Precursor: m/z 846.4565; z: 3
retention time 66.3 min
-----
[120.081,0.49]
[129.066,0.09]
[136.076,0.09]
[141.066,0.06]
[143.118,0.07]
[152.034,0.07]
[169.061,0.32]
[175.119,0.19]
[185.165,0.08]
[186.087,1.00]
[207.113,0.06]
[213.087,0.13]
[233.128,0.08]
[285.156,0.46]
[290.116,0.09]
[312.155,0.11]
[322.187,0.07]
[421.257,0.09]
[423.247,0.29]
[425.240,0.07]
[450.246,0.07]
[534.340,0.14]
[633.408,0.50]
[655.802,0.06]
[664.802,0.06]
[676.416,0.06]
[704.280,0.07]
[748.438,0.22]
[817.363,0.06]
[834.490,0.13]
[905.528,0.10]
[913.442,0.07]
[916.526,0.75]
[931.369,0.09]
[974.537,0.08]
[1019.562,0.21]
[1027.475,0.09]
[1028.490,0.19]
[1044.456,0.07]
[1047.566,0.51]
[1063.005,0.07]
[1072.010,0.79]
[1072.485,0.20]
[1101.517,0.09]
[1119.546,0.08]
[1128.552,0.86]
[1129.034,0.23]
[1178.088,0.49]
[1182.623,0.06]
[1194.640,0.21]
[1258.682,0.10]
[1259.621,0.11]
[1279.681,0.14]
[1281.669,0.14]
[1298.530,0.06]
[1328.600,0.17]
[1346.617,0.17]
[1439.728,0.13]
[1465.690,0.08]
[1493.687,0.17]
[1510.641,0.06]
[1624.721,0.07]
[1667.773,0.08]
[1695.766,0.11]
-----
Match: VK[Methyl]QGM[Oxidation]VSTLIGNPYNASALLGFAR
Match confidence: 0.35
Other candidates: other, probability 0.65
Precursor neutral mass: 2536.348 Da
Peak labels:
- 175.119: y1
- 450.246: y4
- 676.416: y6
- 834.490: y8
- 905.528: y9
- 1019.562: y10
- 1182.623: y11
- 1279.681: y12
- 974.537: b9
- 1258.682: b12
- 120.081: imm. F
- 136.076: imm. Y

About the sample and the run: Digested with trypsin. Acquired on Orbitrap Exploris 480 with HCD.